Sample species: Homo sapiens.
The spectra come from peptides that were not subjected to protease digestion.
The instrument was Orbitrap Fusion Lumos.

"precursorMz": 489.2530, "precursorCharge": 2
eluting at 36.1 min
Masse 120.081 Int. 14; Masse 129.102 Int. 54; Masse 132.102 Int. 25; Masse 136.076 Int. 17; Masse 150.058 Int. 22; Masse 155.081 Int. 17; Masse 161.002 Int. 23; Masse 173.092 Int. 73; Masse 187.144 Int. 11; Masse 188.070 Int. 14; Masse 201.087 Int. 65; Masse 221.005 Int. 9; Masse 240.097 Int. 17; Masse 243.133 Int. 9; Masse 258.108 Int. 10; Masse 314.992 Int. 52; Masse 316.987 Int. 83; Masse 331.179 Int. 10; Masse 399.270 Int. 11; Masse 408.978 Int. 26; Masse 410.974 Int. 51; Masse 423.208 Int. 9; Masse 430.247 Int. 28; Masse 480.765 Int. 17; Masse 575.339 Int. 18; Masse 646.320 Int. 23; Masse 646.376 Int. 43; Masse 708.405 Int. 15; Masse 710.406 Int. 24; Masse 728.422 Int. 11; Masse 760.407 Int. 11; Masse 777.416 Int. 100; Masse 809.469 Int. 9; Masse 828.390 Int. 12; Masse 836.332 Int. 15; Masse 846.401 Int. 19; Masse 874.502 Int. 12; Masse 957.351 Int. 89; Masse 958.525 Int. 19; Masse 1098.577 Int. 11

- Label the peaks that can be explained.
  777.416 y7 | 173.092 a2 | 201.087 b2 | 646.376 y6 | 430.247 internal-MAKV | 132.102 y1 | 846.401 b8 | 575.339 y5 | 828.390 b8-H2O | 331.179 internal-MAK | 243.133 y2-H2O

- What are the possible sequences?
  AEMAKVSEI 99%

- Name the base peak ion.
  m/z 777.416 corresponds to y7, i.e. the last 7 residues (MAKVSEI), charge 1+.